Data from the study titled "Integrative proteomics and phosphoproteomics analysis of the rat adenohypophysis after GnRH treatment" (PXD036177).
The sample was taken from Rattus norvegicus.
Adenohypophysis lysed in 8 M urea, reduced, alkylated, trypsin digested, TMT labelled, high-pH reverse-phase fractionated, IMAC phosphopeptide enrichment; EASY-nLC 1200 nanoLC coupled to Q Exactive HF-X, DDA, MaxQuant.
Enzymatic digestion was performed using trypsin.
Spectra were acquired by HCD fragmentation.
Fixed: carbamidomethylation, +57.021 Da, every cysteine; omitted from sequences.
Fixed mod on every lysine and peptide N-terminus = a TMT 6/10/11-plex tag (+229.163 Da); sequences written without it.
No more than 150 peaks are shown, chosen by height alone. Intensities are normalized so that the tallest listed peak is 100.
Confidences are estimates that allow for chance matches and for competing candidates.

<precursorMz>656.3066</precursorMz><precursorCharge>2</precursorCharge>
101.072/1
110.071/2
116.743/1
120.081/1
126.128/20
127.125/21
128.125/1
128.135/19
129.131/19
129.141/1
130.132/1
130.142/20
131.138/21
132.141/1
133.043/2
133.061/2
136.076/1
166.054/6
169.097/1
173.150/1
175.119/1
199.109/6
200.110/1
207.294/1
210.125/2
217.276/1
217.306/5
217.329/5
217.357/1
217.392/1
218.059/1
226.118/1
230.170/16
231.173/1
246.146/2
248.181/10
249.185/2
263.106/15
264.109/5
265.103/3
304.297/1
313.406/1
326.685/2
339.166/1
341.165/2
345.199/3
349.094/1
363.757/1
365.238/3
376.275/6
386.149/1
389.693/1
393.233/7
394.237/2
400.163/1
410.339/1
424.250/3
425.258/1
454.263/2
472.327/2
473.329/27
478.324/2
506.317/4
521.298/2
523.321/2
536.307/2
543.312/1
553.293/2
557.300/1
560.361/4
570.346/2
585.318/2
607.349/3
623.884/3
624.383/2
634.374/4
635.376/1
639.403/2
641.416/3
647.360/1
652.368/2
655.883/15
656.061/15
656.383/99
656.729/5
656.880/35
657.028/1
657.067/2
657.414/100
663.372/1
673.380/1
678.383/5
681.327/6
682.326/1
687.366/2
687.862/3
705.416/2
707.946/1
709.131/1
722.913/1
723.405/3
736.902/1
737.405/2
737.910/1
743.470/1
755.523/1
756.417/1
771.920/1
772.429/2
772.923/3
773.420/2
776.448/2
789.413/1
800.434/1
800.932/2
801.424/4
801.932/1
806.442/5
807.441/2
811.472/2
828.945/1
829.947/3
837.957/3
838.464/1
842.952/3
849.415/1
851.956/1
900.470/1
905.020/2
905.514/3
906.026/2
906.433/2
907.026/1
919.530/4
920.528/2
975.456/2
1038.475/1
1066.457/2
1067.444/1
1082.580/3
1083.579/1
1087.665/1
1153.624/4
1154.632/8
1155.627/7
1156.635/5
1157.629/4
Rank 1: YQCPAGCLN
Est. probability: 0.80
Neutral mass: 1310.599 Da
Assignments: 101.072 -> immonium Q; 126.128 -> tag reporter; 127.125 -> tag reporter; 128.125 -> tag reporter; 128.135 -> tag reporter; 129.131 -> tag reporter; 129.141 -> tag reporter; 130.132 -> tag reporter; 130.142 -> tag reporter; 131.138 -> tag reporter; 132.141 -> tag reporter M+1; 133.043 -> immonium C(cam); 133.061 -> y1; 136.076 -> immonium Y; 230.170 -> cleaved tag; 231.173 -> cleaved tag M+1; 246.146 -> y2; 365.238 -> a1; 393.233 -> b1; 394.237 -> b1 M+1; 521.298 -> b2; 681.327 -> b3; 682.326 -> b3 M+1; 849.415 -> b5; 906.433 -> b6; 1038.475 -> a7; 1066.457 -> b7